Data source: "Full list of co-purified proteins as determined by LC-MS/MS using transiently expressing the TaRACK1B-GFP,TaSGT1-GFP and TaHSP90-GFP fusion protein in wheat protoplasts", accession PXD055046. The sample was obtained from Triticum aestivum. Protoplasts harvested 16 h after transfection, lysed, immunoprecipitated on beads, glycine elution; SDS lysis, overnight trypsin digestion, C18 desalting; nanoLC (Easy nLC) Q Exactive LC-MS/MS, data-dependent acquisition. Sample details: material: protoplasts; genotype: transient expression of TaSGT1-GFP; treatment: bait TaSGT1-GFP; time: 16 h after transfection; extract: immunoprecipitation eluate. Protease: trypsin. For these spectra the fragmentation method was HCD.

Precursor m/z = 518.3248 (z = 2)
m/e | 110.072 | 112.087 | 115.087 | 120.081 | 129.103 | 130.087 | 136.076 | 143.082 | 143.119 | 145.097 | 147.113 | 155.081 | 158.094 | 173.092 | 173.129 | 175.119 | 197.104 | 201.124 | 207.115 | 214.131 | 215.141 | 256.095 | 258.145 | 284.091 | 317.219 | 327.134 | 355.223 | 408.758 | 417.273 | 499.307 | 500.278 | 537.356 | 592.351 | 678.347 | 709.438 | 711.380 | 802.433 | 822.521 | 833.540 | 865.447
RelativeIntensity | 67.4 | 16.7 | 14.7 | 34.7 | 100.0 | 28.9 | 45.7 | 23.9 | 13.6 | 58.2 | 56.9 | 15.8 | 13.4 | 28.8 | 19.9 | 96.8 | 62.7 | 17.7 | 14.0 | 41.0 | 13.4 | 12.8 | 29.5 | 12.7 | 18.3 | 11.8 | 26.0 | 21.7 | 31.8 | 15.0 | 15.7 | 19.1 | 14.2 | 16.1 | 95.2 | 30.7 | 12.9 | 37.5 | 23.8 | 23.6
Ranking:
1. GRLPLQT(-h2o)IR 85%
2. something else 15%
Calculated mass: 1034.6349 Da; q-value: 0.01; Neutral mass: 1034.635 Da
Marked peaks: 112.087 R-NH3 immonium; 158.094 y1-NH3; 175.119 y1; 197.104 b2-NH3; 214.131 b2; 355.223 y6^2; 537.356 b5; 709.438 y6; 822.521 y7